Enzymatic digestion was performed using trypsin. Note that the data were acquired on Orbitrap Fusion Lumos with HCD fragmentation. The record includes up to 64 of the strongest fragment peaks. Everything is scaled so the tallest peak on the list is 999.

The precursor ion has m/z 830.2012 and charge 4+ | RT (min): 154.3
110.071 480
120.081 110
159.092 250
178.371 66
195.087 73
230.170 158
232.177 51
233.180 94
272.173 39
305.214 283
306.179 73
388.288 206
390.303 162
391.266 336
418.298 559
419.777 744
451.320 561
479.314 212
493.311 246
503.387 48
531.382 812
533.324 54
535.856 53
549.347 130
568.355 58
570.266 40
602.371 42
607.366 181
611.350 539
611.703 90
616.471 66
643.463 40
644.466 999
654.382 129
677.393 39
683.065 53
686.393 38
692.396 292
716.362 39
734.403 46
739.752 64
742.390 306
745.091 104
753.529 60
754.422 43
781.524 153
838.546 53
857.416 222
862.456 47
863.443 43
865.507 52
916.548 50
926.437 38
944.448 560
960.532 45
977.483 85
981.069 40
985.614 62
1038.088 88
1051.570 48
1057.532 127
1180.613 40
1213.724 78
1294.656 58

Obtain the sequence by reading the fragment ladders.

The precursor sits at m/z 830.2012 with charge 4+, so the neutral mass is 3316.776 Da.

The y ladder begins at 19.018 (water plus a proton) and is read from the C-terminus:
y1 451.320: +432.302 = K(+304.21)
y2 611.350: +160.030 = C(+57.02)
y3 742.390: +131.040 = M
y4 857.416: +115.026 = D
y5 944.448: +87.032 = S
y6 1057.532: +113.084 = L/I
From the last y ion to the intact peptide (MH+): 2260.25 = residues left unassigned

b series, read from the N-terminus, beginning at a proton (1.007):
b1 418.298: +417.291 = L/I with the terminal +304.21
b2 531.382: +113.084 = L/I
b3 644.466: +113.084 = L/I
b4 781.524: +137.058 = H
b5 838.546: +57.022 = G
b6 985.614: +147.068 = F
b8 1213.724: +228.110 = a gap that may be D + L/I, or E + V, or M + P (this step gives no order)

From b 1213.724, y 1057.532 and the neutral mass: 1047.53 = residues left unassigned

So far the sequence reads [+304.2071]-LLLHGF[228.110 Da][1047.53 Da]LSDMC[+57.0215]K[+304.2071], with masses in place of the unread parts. L = Leu or Ile.

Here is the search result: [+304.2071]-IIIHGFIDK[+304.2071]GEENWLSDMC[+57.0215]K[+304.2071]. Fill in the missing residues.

228.110 Da is ID, whose residues add up to 228.111.
1047.53 Da is K[+304.2071]GEENW, whose residues add up to 1047.531.
Peptide mass: 3316.777 Da (calculated).

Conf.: 99%
Peak identities: 110.07 -> imm. H; 120.08 -> imm. F; 159.09 -> imm. W; 195.09 -> int. HG; 305.21 -> cleaved tag; 306.18 -> y2(2+); 390.30 -> a1; 391.27 -> b4(2+); 418.30 -> b1; 419.78 -> b5(2+); 451.32 -> y1; 493.31 -> b6(2+); 503.39 -> a2; 531.38 -> b2; 549.35 -> b9(3+); 568.36 -> b10(3+); 607.37 -> b8(2+); 611.35 -> y2; 616.47 -> a3; 644.47 -> b3; 654.38 -> b12(3+); 692.40 -> b13(3+); 734.40 -> int. DK[+304.2071]GE; 742.39 -> y3; 753.53 -> a4; 754.42 -> b14(3+); 781.52 -> b4; 838.55 -> b5; 857.42 -> y4; 916.55 -> b11(2+); 926.44 -> y5-H2O; 944.45 -> y5; 981.07 -> b12(2+); 985.61 -> b6; 1038.09 -> b13(2+); 1057.53 -> y6; 1213.72 -> b8